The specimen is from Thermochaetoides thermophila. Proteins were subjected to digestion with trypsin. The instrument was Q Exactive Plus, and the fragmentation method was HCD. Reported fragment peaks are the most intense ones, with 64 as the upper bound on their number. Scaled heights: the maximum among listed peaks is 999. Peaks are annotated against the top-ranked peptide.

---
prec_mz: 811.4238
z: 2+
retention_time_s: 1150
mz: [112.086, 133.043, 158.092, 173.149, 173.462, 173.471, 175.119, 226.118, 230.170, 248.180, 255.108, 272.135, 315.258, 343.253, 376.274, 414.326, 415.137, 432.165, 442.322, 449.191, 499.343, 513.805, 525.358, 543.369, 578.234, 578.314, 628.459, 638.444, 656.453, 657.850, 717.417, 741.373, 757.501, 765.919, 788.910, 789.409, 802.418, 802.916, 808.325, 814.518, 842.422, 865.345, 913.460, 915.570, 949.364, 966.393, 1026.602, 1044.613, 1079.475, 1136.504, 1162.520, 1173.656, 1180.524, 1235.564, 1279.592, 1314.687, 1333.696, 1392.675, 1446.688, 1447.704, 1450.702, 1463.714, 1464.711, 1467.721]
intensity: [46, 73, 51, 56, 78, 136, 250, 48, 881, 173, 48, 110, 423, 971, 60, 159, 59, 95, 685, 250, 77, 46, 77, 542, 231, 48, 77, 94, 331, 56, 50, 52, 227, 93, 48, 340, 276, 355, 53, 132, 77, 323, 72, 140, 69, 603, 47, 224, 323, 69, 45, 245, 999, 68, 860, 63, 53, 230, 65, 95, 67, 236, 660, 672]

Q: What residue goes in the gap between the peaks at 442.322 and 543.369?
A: The spacing of 101.047 matches threonine (T), whose residue mass is 101.048.

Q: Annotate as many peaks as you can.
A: 112.086 -> R-NH3 immonium; 133.043 -> C(cam) immonium; 158.092 -> y1-NH3; 175.119 -> y1; 230.170 -> intact tag; 272.135 -> y2-NH3; 315.258 -> a1; 343.253 -> b1; 414.326 -> a2; 432.165 -> y3-NH3; 442.322 -> b2; 449.191 -> y3; 525.358 -> b3-H2O; 543.369 -> b3; 578.234 -> y4; 628.459 -> a4; 638.444 -> b4-H2O; 656.453 -> b4; 757.501 -> b5; 802.418 -> p-H2O++; 802.916 -> p-NH3++; 808.325 -> y6; 814.518 -> b6; 865.345 -> y7; 915.570 -> b7; 949.364 -> y8-NH3; 966.393 -> y8; 1026.602 -> b8-H2O; 1044.613 -> b8; 1079.475 -> y9; 1162.520 -> y10-H2O; 1173.656 -> b9; 1180.524 -> y10; 1279.592 -> y11; 1333.696 -> b10

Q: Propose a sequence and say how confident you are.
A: [+229.1629]-LVTITGTEEC[+57.0215]NR - confident

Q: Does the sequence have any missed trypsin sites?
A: No, none.

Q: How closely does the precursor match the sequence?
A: Theory gives m/z 811.4245; the error is then -0.8 ppm.

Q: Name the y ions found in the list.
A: y1, y3, y4, y6, y7, y8, y9, y10 and y11.

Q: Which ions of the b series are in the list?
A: b1, b2, b3, b4, b5, b6, b7, b8, b9 and b10.